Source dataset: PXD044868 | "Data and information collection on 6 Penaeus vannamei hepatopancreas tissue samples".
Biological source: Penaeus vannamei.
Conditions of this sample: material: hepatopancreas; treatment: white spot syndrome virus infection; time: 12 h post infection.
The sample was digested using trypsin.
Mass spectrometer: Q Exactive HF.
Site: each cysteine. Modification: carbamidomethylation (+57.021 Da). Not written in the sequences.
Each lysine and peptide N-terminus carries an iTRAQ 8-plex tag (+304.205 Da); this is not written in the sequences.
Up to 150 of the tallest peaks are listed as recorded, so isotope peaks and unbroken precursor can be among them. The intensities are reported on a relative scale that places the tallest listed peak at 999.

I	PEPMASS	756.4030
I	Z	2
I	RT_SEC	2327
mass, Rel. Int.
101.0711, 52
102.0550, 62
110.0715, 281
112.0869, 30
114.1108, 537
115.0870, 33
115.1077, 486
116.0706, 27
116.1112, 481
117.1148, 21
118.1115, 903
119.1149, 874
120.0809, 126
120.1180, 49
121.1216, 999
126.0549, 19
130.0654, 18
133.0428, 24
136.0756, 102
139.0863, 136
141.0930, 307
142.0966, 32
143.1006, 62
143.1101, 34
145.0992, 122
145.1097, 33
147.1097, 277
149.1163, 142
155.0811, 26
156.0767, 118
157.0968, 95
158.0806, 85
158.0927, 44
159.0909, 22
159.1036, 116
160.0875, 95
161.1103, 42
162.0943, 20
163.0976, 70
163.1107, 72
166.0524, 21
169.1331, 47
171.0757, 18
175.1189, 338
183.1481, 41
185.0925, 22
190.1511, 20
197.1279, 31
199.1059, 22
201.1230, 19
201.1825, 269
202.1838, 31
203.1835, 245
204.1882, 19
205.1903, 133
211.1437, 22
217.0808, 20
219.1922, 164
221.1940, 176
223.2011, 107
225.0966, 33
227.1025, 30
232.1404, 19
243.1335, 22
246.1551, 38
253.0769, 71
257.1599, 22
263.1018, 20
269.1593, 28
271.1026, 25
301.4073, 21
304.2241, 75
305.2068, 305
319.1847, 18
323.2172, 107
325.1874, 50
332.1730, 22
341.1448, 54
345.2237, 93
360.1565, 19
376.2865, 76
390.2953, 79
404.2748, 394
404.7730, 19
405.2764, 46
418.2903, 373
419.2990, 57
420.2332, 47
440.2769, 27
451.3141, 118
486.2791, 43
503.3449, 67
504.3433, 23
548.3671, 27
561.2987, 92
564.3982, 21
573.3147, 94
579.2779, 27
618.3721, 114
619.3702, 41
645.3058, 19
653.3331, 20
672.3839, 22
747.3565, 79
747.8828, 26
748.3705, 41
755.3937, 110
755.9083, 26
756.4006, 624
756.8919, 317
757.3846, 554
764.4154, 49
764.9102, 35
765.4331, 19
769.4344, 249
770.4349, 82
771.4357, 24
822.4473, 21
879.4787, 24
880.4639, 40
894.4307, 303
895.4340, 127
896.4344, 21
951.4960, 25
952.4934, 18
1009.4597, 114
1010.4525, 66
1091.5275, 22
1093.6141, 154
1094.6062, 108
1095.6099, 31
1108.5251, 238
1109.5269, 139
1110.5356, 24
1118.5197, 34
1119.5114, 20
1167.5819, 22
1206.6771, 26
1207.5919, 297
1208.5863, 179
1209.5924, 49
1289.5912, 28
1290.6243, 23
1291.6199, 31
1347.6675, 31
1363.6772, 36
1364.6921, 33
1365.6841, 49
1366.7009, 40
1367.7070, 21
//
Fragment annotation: 175.1189 is y1, 345.2237 is y3, 561.2987 is y5, 747.3565 is y7, 894.4307 is y8, 1009.4597 is y9, 1108.5251 is y10, 404.2748 is b1, 503.3449 is b2, 618.3721 is b3, 765.4331 is b4, 951.4960 is b6, 1167.5819 is b8, 158.0927 is y1-NH3, 257.1599 is y2-NH3, 376.2865 is a1, 747.8828 is precursor-NH3²⁺, 756.4006 is precursor²⁺, 102.0550 is E immonium, 112.0869 is R-NH3 immonium, 114.1108 is tag reporter, 115.1077 is tag reporter, 116.1112 is tag reporter, 117.1148 is tag reporter, 118.1115 is tag reporter, 119.1149 is tag reporter, 120.1180 is tag reporter, 121.1216 is tag reporter, 405.2764 is b1+i, 504.3433 is b2+i, 619.3702 is b3+i, 895.4340 is y8+i, 896.4344 is y8+2i, 952.4934 is b6+i, 1109.5269 is y10+i, 1110.5356 is y10+2i
First choice: VVDFGESEAVR, very high
Molecular formula: C59[13C]7H106N17[15N]O22; Theoretical neutral mass: 1510.7934 Da; Precursor error: -1.3 ppm; Neutral mass: 1510.791 Da; Order taken from the database: G5-E6, S7-E8, A9-V10